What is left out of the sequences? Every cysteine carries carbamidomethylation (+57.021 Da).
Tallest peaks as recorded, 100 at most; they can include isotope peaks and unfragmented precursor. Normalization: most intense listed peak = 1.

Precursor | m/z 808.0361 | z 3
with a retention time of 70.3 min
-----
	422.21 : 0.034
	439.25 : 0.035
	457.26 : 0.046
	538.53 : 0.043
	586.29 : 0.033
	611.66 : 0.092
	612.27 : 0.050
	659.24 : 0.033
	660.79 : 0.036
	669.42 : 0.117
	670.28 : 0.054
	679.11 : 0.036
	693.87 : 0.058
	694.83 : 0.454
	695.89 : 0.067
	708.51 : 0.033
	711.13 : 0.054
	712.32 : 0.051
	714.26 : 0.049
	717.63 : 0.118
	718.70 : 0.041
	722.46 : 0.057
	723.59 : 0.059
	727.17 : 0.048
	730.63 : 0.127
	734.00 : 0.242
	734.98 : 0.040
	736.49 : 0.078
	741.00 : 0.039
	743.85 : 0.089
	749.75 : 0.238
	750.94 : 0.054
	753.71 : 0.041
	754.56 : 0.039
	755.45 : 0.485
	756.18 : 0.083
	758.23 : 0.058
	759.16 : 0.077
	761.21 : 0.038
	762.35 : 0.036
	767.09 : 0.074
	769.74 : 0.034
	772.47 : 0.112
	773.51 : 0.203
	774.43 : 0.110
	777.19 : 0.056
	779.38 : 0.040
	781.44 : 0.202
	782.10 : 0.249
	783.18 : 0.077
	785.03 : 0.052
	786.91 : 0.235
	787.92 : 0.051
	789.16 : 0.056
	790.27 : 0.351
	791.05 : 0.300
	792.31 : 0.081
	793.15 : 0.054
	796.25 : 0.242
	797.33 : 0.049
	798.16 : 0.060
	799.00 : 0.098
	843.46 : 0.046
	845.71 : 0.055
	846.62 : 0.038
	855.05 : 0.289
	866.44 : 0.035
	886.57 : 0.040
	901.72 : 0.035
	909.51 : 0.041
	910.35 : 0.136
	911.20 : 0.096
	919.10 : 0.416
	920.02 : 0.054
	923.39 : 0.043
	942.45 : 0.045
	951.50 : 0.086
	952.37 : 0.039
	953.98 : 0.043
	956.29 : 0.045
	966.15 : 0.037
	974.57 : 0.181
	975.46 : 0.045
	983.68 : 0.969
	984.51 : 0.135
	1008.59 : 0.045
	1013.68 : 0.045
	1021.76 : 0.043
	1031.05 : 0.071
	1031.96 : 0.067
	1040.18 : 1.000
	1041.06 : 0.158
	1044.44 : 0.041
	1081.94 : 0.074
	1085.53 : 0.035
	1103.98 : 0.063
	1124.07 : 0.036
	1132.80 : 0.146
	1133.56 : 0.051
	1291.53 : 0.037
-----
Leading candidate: SAGQLEQEIEDM[+15.9949]GGHLNAYTSR
Match confidence: 99%
Runners-up: -
Modified residues: oxidation on M12; Elemental formula: C99H156N30O39S; Precursor error: -0.1 ppm; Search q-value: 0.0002; Neutral mass: 2421.086 Da
What each peak is:
611.66,y11 2+
669.42,y12 2+
734.00,y13 2+
790.27,y14 2+
855.05,y15 2+
919.10,y16 2+
983.68,y17 2+
1040.18,y18 2+
1132.80,y20 2+
755.45,y20 3+
457.26,b5
586.29,b6
714.26,b7
843.46,b8
1085.53,b10
781.44,y14-H2O 2+
974.57,y17-H2O 2+

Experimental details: Proteins were cut into peptides with trypsin. Dissociation method: CID. MS2 resolution: low (0.5 m/z tolerance).